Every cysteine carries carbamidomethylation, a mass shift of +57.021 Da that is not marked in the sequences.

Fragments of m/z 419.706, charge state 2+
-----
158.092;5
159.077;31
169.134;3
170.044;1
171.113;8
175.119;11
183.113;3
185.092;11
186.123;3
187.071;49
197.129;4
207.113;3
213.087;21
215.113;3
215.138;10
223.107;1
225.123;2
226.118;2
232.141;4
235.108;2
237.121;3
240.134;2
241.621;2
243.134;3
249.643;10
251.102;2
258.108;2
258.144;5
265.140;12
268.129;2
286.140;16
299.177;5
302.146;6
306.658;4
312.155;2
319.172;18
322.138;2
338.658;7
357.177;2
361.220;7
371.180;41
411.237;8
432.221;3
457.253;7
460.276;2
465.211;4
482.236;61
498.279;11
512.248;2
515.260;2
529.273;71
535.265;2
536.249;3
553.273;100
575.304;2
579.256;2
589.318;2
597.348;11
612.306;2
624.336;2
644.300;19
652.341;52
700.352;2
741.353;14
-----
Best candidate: GEVAYSGR
Assignment confidence: very strong, 99%
Modifications: none
Monoisotopic mass: 837.3981 Da
Bond coverage: 6 of 7
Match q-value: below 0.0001
From protein: Large ribosomal subunit protein uL4 (rplD, O66432)
Residues the ladder does not order: G1-E2
Peak annotations: 158.092 -> y1-NH3; 159.077 -> a2; 171.113 -> internal VA; 175.119 -> y1; 187.071 -> b2; 207.113 -> internal AY-CO; 215.113 -> y2-NH3; 223.107 -> internal YS-CO; 232.141 -> y2; 235.108 -> internal AY; 241.621 -> y4^2; 251.102 -> internal YS; 258.144 -> a3; 268.129 -> b3-H2O; 286.140 -> b3; 302.146 -> y3-NH3; 319.172 -> y3; 322.138 -> internal AYS; 357.177 -> b4; 465.211 -> y4-NH3; 482.236 -> y4; 535.265 -> y5-H2O; 536.249 -> y5-NH3; 553.273 -> y5; 652.341 -> y6

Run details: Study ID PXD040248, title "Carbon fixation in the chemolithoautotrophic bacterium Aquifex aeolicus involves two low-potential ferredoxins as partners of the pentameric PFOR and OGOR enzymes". The sample was taken from Aquifex aeolicus. Recorded for this sample: strain: VF5; material: cells; medium: SME mineral medium with thiosulfate under H2/CO2; time: late exponential phase; extract: total protein extract (5% SDS), S-Trap digestion. Digested with trypsin. Fragmentation by HCD; spectra measured on Q Exactive.